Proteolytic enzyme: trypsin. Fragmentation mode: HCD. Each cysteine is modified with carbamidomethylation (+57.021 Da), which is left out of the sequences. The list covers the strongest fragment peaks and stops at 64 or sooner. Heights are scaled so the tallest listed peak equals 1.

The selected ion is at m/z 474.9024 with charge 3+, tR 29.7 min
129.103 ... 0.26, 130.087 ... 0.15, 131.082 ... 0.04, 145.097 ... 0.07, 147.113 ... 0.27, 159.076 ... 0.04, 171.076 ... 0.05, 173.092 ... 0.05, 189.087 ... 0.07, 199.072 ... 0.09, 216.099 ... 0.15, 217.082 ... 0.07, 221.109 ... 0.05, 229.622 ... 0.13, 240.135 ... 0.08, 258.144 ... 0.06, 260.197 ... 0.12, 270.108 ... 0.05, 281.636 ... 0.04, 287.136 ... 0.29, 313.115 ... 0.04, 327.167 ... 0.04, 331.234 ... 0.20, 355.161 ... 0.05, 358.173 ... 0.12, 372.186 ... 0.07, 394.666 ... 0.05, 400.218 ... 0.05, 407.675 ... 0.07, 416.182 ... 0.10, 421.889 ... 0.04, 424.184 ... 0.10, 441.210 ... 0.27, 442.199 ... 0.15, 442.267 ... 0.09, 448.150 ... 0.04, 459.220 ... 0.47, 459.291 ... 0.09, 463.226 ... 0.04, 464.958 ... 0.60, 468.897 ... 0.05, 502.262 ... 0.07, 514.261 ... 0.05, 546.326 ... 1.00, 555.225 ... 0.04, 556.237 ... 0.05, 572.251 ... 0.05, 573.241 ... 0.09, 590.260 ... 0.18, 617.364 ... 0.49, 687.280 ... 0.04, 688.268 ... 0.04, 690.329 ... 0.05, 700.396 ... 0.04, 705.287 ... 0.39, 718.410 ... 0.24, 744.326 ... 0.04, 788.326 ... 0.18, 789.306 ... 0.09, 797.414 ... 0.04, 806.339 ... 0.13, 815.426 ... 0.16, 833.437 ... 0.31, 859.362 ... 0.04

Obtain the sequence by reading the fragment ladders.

A precursor at m/z 474.9024 with charge 3+ means a neutral mass of 1421.685 Da.

y series, read from the C-terminus, starting from water plus a proton (19.018):
y1 147.113: +128.095 = K
y2 260.197: +113.084 = L/I
y3 331.234: +71.037 = A
y4 459.291: +128.057 = Q
y5 546.326: +87.035 = S
y6 617.364: +71.038 = A
y7 718.410: +101.046 = T
y8 833.437: +115.027 = D
MH+ - last y ion: 589.26 = an unread stretch

b series, read from the N-terminus, starting from a proton (1.007):
b2 258.144: +257.137 = a mass that would fit E + K, or R + T
b3 372.186: +114.042 = N
b4 459.220: +87.034 = S
b5 590.260: +131.040 = M
b6 705.287: +115.027 = D
b7 806.339: +101.052 = T

The steps fix [gap 257.137]NSMDTASQALK, where a mass stands for residues that they leave open. L = Leu or Ile.

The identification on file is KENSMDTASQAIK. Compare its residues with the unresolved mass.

257.137 = KE (calculated 257.138)
Whole peptide: calculated 1421.682 Da, measured 1421.685.

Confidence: 0.99
Peak labels:
| m/z | ion |
|---|---|
| 147.11 | y1 |
| 260.20 | y2 |
| 331.23 | y3 |
| 459.29 | y4 |
| 546.33 | y5 |
| 617.36 | y6 |
| 718.41 | y7 |
| 833.44 | y8 |
| 258.14 | b2 |
| 372.19 | b3 |
| 459.22 | b4 |
| 590.26 | b5 |
| 705.29 | b6 |
| 806.34 | b7 |
| 129.10 | y1-H2O |
| 130.09 | y1-NH3 |
| 442.27 | y4-NH3 |
| 700.40 | y7-H2O |
| 815.43 | y8-H2O |
| 240.14 | b2-H2O |
| 355.16 | b3-NH3 |
| 441.21 | b4-H2O |
| 221.11 | b4-H2O^2+ |
| 572.25 | b5-H2O |
| 687.28 | b6-H2O |
| 788.33 | b7-H2O |
| 789.31 | b7-NH3 |
| 394.67 | b7-H2O^2+ |
| 859.36 | b8-H2O |
| 468.90 | parent-H2O^3+ |
| 131.08 | AS-CO internal |
| 145.10 | TA-CO internal |
| 159.08 | AS internal |
| 173.09 | TA internal |
| 189.09 | DT-CO internal |
| 199.07 | DT-H2O internal |
| 216.10 | SQ internal |
| 217.08 | DT internal |
| 287.14 | ASQ internal |
| 358.17 | ASQA internal |
| 400.22 | SQAI internal |
| 448.15 | NSMD internal |